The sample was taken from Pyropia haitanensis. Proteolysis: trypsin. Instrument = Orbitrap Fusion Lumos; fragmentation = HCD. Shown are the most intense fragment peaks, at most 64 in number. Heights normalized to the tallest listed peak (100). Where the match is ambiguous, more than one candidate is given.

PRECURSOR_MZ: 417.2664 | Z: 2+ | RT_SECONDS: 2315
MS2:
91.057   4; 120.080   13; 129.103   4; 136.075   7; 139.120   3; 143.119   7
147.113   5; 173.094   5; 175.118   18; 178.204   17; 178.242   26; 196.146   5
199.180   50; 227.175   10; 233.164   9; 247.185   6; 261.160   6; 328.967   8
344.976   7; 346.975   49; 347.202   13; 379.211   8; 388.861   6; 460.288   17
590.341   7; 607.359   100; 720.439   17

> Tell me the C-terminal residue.
Arginine, written R.

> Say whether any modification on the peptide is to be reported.
None to report.

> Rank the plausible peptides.
IIFLTAR 0.98

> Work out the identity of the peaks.
F immonium 120.080, y1 175.118, a2 199.180, b2 227.175, internal IF-CO 233.164, internal IF 261.160, y3 347.202, y4 460.288, y5 607.359, y6 720.439